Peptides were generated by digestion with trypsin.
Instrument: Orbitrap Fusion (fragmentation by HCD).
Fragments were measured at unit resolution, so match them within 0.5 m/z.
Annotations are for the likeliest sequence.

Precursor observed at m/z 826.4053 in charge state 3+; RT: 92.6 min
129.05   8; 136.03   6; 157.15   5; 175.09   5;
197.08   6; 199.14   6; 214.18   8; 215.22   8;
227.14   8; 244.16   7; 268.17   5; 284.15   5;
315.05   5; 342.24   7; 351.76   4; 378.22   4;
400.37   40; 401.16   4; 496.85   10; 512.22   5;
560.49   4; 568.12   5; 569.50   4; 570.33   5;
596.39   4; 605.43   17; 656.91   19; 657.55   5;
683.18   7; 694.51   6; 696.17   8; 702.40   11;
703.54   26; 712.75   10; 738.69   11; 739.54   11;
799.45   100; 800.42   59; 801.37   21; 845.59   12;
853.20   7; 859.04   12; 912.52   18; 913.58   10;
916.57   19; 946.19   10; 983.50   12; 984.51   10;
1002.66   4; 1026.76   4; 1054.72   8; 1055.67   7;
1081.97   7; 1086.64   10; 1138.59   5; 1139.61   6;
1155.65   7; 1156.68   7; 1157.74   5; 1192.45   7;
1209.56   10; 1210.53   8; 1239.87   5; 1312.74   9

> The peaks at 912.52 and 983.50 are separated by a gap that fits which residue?
Here the gap is 70.98, a match for alanine (A) with its residue mass of 71.04.

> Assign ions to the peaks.
m/z 175.09: y1
m/z 702.40: y6
m/z 351.76: y6++
m/z 799.45: y7
m/z 400.37: y7++
m/z 912.52: y8
m/z 983.50: y9
m/z 1054.72: y10
m/z 1155.65: y11
m/z 214.18: b2
m/z 1209.56: b11
m/z 712.75: b13++
m/z 157.15: y1-H2O
m/z 197.08: b2-NH3
m/z 1192.45: b11-NH3
m/z 596.39: b11-H2O++
m/z 703.54: b13-H2O++
m/z 605.43: y5 or b11++
m/z 800.42: y7 M+1
m/z 913.58: y8 M+1
m/z 1210.53: b11 M+1

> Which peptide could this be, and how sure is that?
VNCSDNEFTQALTAAIPPESLTR, very high, 99%

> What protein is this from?
MICOS complex subunit Mic60 (Immt, Q8CAQ8), residues 600 to 622.

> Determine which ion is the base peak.
m/z 799.45 = y7; the last 7 residues (PPESLTR), charge 1+.

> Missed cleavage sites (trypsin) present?
There are none.

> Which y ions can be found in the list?
y1, y6, y7, y8, y9, y10 and y11.